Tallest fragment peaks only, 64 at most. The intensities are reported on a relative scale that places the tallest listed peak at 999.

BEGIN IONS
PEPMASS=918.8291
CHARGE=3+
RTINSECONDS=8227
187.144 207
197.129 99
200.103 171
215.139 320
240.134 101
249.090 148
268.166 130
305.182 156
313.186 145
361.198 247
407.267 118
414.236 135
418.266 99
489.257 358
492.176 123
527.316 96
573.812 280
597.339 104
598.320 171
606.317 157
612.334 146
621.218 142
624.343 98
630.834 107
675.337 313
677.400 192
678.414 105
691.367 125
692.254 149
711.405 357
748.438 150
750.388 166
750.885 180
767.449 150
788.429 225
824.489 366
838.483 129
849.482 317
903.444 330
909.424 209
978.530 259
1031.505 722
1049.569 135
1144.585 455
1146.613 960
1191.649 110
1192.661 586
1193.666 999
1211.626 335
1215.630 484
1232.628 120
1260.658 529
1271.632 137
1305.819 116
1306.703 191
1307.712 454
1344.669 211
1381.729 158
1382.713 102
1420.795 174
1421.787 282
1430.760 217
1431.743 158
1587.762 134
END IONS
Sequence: VPAATSAIITNDGIGINPAQ(+0.98)TAGNVFLK
Confidence: 98%
Formula: C122H200N32O40
Calculated mass: 2753.4600 Da
Matched intensity: 34%
Observed mass: 2753.465 Da
Order taken from the database: V1-P2, A4-A7, T10-G13, G23-V25, F26-K28
Marked peaks: b2+ 197.129 | PAA internal 240.134 | b3+ 268.166 | y3+ 407.267 | y11++ 573.812 | b7+ 598.320 | y12++ 630.834 | y6+ 677.400 | b8+ 711.405 | y7+ 748.438 | b9+ 824.489 | y8+ 849.482 | y9+ 978.530 | y10+ 1049.569 | y11+ 1146.613 | b13+ 1211.626 | y12+ 1260.658 | b14-H2O+ 1306.703 | b15+ 1381.729 | y14+ 1430.760

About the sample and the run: Organism(s): Homo sapiens. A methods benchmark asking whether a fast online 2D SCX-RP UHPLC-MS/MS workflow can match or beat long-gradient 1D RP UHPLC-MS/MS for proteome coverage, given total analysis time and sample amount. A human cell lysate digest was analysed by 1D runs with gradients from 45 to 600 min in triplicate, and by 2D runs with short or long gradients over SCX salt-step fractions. Recorded for this sample: run type: fraction series; material: cell lysate tryptic digest; method: 2D SCX-RP UHPLC-MS/MS, long gradients; fraction: SCX 20 mM salt step. Proteins were digested with trypsin. Fragment ions were generated by HCD.